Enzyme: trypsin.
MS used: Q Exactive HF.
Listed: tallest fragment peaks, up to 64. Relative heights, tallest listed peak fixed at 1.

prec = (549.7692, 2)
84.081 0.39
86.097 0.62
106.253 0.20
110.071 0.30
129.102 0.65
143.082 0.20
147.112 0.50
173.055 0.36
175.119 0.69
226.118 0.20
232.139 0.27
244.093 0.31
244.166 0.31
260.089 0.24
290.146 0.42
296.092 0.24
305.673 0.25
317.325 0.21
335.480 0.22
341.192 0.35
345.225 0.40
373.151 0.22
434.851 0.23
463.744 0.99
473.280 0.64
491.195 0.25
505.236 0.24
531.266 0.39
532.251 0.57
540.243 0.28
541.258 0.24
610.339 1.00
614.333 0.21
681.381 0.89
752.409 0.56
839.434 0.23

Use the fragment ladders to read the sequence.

The precursor is at m/z 549.7692, its charge is 2+, and its neutral mass is 1097.524 Da.

Reading from the C-terminal end, the y series starts at water plus a proton (19.018):
y1 175.119: +156.101 = R
y2 232.139: +57.020 = G
y3 345.225: +113.086 = L/I
y4 473.280: +128.055 = Q
y5 610.339: +137.059 = H
y6 681.381: +71.042 = A
y7 752.409: +71.028 = A
y8 839.434: +87.025 = S
Beyond the last y ion, up to the whole peptide (MH+): 259.10 = possibly M + Q (order not shown)

Stepping through the b ions from the N-terminus, beginning from a proton (1.007):
b2 173.055: +172.048 = possibly D + G (order not shown)
b3 260.089: +87.034 = S

That gives [172.048]SSAAHQLGR; these steps do not settle the rest. L = Leu or Ile.

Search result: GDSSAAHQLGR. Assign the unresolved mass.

- GD: calculated 172.048, observed 172.048
Total: 1097.521 Da calculated, 1097.524 Da from the precursor.

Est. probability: 0.99
Matched peaks: 86.097: immonium L/I, 110.071: immonium H, 143.082: int. AA, 173.055: b2, 175.119: y1, 232.139: y2, 260.089: b3, 305.673: y5^2, 341.192: y6^2, 345.225: y3, 463.744: y9^2, 473.280: y4, 541.258: precursor-NH3^2, 610.339: y5, 681.381: y6, 752.409: y7, 839.434: y8